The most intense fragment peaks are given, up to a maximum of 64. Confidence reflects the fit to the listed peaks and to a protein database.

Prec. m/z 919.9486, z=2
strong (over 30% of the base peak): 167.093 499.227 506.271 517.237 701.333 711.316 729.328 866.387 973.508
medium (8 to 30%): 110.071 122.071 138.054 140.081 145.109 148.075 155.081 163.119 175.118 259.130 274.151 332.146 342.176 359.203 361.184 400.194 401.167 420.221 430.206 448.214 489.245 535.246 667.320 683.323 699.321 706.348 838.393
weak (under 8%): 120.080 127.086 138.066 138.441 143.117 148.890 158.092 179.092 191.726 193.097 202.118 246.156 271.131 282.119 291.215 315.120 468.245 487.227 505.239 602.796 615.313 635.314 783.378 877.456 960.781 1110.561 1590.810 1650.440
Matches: {"[iTRAQ4plex]-ESSSH[Carbamidomethyl]HPGIAEFPSR": "highly likely, 90%"}
Molecular formula: C76[13C]3H119N24[15N]O26
Precursor error: -0.1 ppm
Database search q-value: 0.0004
Protein: Fibrinogen alpha chain (FGA, P02671)
Organism: Homo sapiens
Fragment ions: 110.071 = Imm-H; 120.080 = Imm-F; 127.086 = internal PG-CO; 145.109 = intact tag; 155.081 = internal PG; 158.092 = y1-NH3+; 175.118 = y1+; 246.156 = a1+; 274.151 = b1+; 282.119 = internal SH[Carbamidomethyl]; 332.146 = internal H[Carbamidomethyl]H; 342.176 = y3-NH3+; 359.203 = y3+; 361.184 = b2+; 420.221 = a3+; 430.206 = b3-H2O+; 448.214 = b3+; 468.245 = internal PGIAE; 489.245 = y4-NH3+; 506.271 = y4+; 517.237 = b4-H2O+; 535.246 = b4+; 602.796 = b10++; 615.313 = internal PGIAEF; 635.314 = y5+; 667.320 = b11++; 701.333 = a5+; 706.348 = y6+; 711.316 = b5-H2O+; 729.328 = b5+; 783.378 = y14++; 838.393 = a6+; 866.387 = b6+; 973.508 = y9+; 1110.561 = y10+

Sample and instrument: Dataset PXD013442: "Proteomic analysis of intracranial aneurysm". Species of origin: Homo sapiens. Sample details: material: brain vessel tissue; groups in itraq mix: control and three intracranial aneurysm subgroups (pooled). Protease: trypsin. Run on LTQ Orbitrap, fragmented with HCD.